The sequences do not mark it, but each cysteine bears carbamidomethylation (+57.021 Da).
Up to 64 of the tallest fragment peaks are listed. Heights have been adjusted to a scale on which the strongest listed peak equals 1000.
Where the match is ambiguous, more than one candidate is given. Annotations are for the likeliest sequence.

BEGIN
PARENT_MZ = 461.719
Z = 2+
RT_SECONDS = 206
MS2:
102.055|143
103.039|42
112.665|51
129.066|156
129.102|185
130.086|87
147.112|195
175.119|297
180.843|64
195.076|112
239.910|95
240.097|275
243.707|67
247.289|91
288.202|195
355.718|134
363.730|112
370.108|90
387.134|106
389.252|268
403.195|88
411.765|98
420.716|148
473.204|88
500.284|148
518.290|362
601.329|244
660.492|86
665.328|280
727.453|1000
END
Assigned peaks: y1 (175.119) | y2 (288.202) | y3 (389.252) | y4 (518.290) | y5 (665.328) | y4-H2O (500.284) | y5-CH4SO (601.329) | b2-H2O (240.097) | b3-H2O (387.134) | a1 (102.055)
Putative peptide: EQM[+15.9949]ETIR
Probability: 99%
Calculated monoisotopic mass: 921.4226 Da | Share of listed intensity explained: 44% | Observed mass: 921.423 Da | Stretches of unproven order: E1-Q2

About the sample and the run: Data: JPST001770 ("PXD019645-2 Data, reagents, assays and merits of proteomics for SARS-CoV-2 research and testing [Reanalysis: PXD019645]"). Digestion enzyme: trypsin. Measured on Orbitrap Fusion Lumos.